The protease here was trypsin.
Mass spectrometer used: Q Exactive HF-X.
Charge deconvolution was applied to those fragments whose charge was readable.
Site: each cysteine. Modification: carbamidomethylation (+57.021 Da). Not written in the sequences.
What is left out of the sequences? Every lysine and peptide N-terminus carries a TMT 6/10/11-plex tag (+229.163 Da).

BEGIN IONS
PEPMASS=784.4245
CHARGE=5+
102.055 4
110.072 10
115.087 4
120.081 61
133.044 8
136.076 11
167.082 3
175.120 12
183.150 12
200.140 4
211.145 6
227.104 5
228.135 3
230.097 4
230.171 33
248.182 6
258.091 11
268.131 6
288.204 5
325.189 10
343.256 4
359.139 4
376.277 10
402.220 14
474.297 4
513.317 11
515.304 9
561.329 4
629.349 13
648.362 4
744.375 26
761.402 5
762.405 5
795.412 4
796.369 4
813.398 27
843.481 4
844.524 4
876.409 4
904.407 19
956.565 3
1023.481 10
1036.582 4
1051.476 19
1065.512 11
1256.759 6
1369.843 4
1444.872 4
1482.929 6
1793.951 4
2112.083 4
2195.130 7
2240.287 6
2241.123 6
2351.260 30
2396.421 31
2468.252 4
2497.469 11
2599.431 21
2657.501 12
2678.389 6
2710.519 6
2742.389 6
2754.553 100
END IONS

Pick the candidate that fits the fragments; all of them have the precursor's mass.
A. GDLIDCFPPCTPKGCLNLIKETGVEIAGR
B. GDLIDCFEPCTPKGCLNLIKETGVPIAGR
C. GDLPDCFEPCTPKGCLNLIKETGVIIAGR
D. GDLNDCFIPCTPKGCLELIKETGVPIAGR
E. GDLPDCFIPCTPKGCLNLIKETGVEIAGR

Which one? D, GDLNDCFIPCTPKGCLELIKETGVPIAGR. Totals of matched b and y ions: 3 for A, 7 for B, 3 for C, 15 for D and 3 for E.

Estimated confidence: almost certain
Annotation: immonium E 102.055; immonium F 120.081; immonium C(cam) 133.044; y1 175.120; int. IP-CO 183.150; int. LN-CO 200.140; int. IP 211.145; int. LN 228.135; int. PC-CO 230.097; intact tag 230.171; int. PC 258.091; int. PCT 359.139; b2 402.220; y5 513.317; b3 515.304; b4 629.349; b5 744.375; a6 876.409; b6 904.407; a7 1023.481; b7 1051.476; y10 1256.759; y11 1369.843; y12 1482.929; y18 2396.421; y19 2497.469; y20 2657.501; y21 2754.553